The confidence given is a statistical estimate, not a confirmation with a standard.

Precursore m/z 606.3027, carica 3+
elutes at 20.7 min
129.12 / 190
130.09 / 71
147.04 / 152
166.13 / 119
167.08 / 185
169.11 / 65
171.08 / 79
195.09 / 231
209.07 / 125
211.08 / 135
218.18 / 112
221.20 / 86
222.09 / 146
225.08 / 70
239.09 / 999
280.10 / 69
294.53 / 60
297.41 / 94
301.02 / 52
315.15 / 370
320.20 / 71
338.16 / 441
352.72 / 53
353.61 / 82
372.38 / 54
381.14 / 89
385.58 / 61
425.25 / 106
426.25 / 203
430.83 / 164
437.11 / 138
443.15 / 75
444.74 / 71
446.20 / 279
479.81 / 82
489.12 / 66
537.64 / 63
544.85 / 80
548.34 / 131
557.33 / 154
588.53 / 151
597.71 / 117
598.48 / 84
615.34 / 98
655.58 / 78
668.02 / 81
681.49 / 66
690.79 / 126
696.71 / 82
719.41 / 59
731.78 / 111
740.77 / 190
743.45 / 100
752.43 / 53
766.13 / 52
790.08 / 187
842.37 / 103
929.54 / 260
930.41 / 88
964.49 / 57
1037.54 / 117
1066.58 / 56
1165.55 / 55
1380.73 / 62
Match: THVVADAGHSVQGDQPAK
Est. probability: 99%
Elemental formula: C76H121N25O27
Monoisotopic mass: 1815.8864 Da
Precursor mass error: -0.1 ppm
Matched intensity: 59%
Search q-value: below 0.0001
From protein: Hydrolase (MSMEG_6906, A0R7G7)
Location: 274-291
Neutral mass: 1815.886 Da
Explained peaks: y1 (147.04); y2 (218.18); y3 (315.15); y4 (443.15); y5 2+ (280.10); y6 (615.34); y7 2+ (372.38); y8 (842.37); y9 (929.54); y10 (1066.58); y12 2+ (597.71); y13 2+ (655.58); y14 (1380.73); y14 2+ (690.79); y15 2+ (740.77); y16 2+ (790.08); b2 (239.09); b3 (338.16); b9 2+ (444.74); b11 2+ (537.64); y1-H2O (129.12); y4-H2O (425.25); y4-NH3 (426.25); b3-H2O (320.20); a2 (211.08); y4 2+ or b2-NH3 (222.09); b4 or y13 3+ (437.11); y7 or b15-NH3 2+ (743.45); y9 isotope (930.41)

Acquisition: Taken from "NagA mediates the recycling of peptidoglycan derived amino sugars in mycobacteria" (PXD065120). The sample was taken from Mycolicibacterium smegmatis. Whole-cell proteomics of Mycobacterium smegmatis wild type and a nagA deletion mutant grown in 7H9 medium to mid-exponential phase. The study asks how loss of the GlcNAc-6-P deacetylase NagA changes cell wall related protein abundance. Conditions of this sample: material: whole cells; medium: Middlebrook 7H9; time: mid-exponential phase (OD600 0.8); genotype: nagA deletion mutant. Proteolytic enzyme: trypsin. Acquisition instrument: Orbitrap Fusion. MS2 resolution: low (0.5 m/z tolerance).